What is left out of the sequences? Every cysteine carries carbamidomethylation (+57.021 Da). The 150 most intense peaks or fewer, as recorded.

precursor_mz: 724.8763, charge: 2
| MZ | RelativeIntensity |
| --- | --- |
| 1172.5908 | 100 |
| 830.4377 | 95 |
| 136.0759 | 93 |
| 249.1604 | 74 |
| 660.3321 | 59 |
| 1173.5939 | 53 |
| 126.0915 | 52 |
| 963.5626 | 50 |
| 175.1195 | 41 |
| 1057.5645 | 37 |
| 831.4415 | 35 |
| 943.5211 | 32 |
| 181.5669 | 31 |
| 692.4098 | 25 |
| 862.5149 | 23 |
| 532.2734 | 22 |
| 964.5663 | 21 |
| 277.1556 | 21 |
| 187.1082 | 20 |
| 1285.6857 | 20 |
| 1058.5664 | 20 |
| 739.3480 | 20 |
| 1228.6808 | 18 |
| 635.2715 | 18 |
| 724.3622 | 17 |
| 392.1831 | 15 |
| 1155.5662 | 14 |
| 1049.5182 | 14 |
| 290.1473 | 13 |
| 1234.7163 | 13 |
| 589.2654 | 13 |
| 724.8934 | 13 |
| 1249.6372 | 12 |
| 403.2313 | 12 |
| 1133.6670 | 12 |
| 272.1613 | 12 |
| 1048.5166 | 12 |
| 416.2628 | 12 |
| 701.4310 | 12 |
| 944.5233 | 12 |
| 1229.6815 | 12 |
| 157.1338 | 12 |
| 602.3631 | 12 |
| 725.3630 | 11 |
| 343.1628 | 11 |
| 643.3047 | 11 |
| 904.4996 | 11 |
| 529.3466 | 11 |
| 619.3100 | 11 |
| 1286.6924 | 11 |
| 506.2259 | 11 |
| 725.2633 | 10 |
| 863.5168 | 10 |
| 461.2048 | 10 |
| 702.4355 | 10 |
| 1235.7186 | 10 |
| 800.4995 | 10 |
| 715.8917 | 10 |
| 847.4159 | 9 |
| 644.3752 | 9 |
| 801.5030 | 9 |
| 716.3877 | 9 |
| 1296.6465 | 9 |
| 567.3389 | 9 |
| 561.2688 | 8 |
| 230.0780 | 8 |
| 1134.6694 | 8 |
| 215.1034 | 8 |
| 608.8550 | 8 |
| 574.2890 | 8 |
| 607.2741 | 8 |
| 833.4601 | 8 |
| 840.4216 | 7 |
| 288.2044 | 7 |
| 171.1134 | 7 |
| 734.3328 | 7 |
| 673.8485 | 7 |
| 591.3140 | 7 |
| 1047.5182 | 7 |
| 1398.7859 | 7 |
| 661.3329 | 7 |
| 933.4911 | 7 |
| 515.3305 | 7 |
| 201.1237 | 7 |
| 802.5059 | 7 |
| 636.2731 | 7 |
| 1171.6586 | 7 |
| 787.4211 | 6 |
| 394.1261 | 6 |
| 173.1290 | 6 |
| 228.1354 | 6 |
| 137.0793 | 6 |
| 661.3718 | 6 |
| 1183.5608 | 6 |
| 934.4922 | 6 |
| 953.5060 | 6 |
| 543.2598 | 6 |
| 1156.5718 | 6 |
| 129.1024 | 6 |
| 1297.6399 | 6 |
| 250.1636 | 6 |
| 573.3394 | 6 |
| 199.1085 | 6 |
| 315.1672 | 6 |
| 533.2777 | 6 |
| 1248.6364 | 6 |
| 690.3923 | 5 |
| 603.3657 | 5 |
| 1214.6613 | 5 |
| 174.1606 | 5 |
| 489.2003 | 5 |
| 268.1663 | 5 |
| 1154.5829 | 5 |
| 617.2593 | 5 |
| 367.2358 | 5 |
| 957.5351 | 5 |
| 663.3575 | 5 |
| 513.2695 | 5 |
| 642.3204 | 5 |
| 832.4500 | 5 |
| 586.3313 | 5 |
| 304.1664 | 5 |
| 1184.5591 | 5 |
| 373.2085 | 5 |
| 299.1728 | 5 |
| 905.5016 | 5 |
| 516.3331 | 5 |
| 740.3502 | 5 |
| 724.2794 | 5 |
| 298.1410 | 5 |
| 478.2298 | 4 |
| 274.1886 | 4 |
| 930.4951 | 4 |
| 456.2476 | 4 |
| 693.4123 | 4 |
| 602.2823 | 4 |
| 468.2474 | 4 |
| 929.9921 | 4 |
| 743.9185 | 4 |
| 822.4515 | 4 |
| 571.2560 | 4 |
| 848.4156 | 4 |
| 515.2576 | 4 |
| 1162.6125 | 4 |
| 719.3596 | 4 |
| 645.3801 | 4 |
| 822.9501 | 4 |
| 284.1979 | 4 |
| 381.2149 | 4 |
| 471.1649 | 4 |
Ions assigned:
y1: 175.1195
y2: 290.1473
y3: 403.2313
y4: 532.2734
y5: 660.3321
y6: 830.4377
y7: 943.5211
y8: 1057.5645
y9: 1172.5908
y10: 1285.6857
b2: 277.1556
b3: 392.1831
b4: 506.2259
b5: 619.3100
y5-H2O: 642.3204
y5-NH3: 643.3047
y9-H2O: 1154.5829
y9-NH3: 1155.5662
b4-NH3: 489.2003
b5-NH3: 602.2823
a2: 249.1604
a4: 478.2298
a5: 591.3140
internal NL: 228.1354
internal DN: 230.0780
internal LK[+42.0106]: 284.1979
internal K[+42.0106]Q: 299.1728
internal LDN: 343.1628
internal LDNL: 456.2476
internal DNLK[+42.0106]: 513.2695
K(ac)-NH3 immonium: 126.0915
Y immonium: 136.0759
Y immonium M+1: 137.0793
a2 M+1: 250.1636
y4 M+1: 533.2777
y5 M+1: 661.3329
y6 M+1: 831.4415
y6 M+2: 832.4500
y7 M+1: 944.5233
y8 M+1: 1058.5664
y9-NH3 M+1: 1156.5718
y9 M+1: 1173.5939
y10 M+1: 1286.6924
Peptide: YLDNLK[+42.0106]QEIDR
Match confidence: confident
Chemical formula: C63H101N17O22
Calculated mass: 1447.7307 Da
Precursor error: +5.1 ppm
Share of listed intensity explained: 51%
Backbone bonds with an ion: 10 of 10
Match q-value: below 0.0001
Source protein: Pre-mRNA-splicing factor SNU114 (SNU114, P36048)
Location: 177-187
Species: Saccharomyces cerevisiae
Residues whose order the peaks leave open: none

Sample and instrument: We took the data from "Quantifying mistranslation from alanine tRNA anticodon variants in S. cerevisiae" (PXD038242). The sample was taken from Saccharomyces cerevisiae. Conditions of this sample: material: cells; medium: medium lacking leucine and uracil. Digestion: trypsin. Run on Orbitrap Eclipse, fragmented with HCD.